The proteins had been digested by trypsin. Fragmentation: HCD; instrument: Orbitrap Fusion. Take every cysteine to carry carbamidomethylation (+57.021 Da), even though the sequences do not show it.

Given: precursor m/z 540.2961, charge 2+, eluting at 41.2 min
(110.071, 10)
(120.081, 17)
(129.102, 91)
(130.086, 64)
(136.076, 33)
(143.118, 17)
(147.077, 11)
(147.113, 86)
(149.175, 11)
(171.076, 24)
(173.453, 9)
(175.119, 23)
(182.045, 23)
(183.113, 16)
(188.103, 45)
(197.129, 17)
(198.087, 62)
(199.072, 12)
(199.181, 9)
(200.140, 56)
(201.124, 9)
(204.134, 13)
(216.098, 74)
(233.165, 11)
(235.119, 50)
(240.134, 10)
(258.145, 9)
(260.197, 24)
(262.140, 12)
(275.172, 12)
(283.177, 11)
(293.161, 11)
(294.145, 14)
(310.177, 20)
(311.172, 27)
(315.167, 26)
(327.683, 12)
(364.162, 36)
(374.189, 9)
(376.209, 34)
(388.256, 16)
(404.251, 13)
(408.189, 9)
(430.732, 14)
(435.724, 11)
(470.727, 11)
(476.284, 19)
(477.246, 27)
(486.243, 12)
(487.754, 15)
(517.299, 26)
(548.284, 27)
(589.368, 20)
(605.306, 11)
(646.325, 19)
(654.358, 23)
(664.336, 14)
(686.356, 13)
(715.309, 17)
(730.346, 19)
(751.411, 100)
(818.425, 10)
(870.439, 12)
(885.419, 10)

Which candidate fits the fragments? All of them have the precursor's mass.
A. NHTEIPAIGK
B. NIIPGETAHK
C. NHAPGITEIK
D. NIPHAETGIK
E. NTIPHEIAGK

Candidate E: NTIPHEIAGK. Tally of matched b and y ions: 3 for A, 1 for B, 2 for C, 2 for D and 10 for E.

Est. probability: 99%
What each peak is:
Imm-H: 110.071
y(1)-H2O: 129.102
y(1)-NH3: 130.086
y(1): 147.113
a(2): 188.103
b(2)-H2O: 198.087
b(2)-NH3: 199.072
y(2): 204.134
b(2): 216.098
int(PH): 235.119
y(3)-NH3: 258.145
y(3): 275.172
b(3)-H2O: 311.172
y(6)^2: 327.683
int(PHE): 364.162
y(7)^2: 376.209
y(4): 388.256
int(IPHE): 477.246
y(5): 517.299
int(PHEIA): 548.284
int(PHEIAG): 605.306
y(6): 654.358
y(7): 751.411